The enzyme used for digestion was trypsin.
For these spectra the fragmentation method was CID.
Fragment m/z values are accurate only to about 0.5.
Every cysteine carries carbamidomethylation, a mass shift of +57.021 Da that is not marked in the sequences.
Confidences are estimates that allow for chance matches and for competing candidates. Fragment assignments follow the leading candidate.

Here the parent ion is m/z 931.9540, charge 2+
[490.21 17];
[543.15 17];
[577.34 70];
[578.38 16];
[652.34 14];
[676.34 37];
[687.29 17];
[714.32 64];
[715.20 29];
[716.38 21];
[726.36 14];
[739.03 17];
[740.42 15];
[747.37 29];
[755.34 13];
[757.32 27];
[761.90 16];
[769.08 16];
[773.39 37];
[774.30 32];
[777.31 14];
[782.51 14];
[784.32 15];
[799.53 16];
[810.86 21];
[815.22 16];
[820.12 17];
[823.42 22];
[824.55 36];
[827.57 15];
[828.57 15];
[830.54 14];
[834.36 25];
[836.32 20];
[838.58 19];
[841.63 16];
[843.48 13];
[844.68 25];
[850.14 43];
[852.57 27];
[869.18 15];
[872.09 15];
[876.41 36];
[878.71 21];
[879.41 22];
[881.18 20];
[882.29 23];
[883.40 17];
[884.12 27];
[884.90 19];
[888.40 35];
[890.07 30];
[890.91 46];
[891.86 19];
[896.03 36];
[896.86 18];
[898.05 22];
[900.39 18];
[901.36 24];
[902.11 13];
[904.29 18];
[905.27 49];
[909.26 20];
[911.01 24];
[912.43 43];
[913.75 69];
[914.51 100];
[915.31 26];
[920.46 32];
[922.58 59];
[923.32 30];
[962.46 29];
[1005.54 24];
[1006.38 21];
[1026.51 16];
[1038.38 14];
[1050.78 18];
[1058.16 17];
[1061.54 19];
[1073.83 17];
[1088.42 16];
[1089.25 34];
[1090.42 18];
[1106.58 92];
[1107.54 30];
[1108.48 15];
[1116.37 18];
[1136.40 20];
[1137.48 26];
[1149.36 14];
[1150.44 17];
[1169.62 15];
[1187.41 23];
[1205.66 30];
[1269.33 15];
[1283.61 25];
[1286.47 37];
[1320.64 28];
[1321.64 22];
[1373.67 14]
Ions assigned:
490.21 y4+
543.15 b5+
577.34 y5+
578.38 y5+ isotope
676.34 y6+
747.37 y7+
757.32 b7+
782.51 y14++
876.41 y8+
1005.54 y9+
1106.58 y10+
1107.54 y10+ isotope
1116.37 b10+
1187.41 b11+
1205.66 y11+
1286.47 b12+
1320.64 y12+
1321.64 y12+ isotope
1373.67 b13+
Best match: LGENEDVTEEAVSTTLR [almost certain]
Precursor error: +1.6 ppm; Bonds covered: 10 of 16; Observed mass: 1861.893 Da